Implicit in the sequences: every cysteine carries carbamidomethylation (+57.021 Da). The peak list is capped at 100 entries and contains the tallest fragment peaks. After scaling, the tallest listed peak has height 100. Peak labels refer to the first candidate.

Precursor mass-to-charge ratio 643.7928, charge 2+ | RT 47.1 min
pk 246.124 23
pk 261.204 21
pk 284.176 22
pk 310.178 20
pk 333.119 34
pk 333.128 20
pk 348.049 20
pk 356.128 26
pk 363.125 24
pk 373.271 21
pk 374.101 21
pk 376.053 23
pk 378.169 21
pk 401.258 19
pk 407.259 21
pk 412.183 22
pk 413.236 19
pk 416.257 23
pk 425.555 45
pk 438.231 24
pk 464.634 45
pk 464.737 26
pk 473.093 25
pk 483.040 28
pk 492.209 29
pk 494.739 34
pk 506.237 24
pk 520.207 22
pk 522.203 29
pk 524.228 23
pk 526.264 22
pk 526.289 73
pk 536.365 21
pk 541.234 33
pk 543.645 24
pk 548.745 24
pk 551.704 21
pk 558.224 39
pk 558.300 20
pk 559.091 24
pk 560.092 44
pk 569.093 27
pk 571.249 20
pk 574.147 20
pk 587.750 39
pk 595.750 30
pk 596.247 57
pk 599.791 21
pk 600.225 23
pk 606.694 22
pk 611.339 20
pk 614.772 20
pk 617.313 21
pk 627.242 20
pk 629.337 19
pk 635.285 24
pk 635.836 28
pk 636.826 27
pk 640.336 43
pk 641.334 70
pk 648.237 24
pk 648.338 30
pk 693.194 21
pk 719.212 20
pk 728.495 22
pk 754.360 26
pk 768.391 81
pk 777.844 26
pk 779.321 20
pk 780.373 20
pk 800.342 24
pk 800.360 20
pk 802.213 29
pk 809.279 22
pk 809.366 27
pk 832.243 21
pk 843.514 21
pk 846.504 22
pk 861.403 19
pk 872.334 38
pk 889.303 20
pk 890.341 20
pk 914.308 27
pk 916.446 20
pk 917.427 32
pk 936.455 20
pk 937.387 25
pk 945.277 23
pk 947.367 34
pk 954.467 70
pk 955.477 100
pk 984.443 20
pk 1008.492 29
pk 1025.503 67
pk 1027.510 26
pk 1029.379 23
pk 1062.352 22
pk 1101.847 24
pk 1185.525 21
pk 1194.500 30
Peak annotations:
b3	333.12
y4	526.29
prec-NH3²⁺	635.29
y5	640.34
y6	768.39
b7-H2O	872.33
b7	890.34
y7-H2O	936.46
y7	954.47
y8-NH3	1008.49
y8	1025.50
y9	1185.53
Candidates, best first:
  TCAWQNEIHK 0.99
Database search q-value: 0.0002

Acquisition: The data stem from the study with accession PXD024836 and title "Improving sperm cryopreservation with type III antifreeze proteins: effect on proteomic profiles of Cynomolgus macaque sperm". Washed sperm were sonicated in lysis buffer, and protein was quantified by BCA and digested with trypsin. Peptides were separated on a 25 cm C18 column with a nanoElute UHPLC and analysed label-free on a timsTOF Pro in PASEF mode. Conditions of this sample: organism: Macaca fascicularis; material: sperm. Digestion protease: trypsin. These spectra were measured on timsTOF Pro.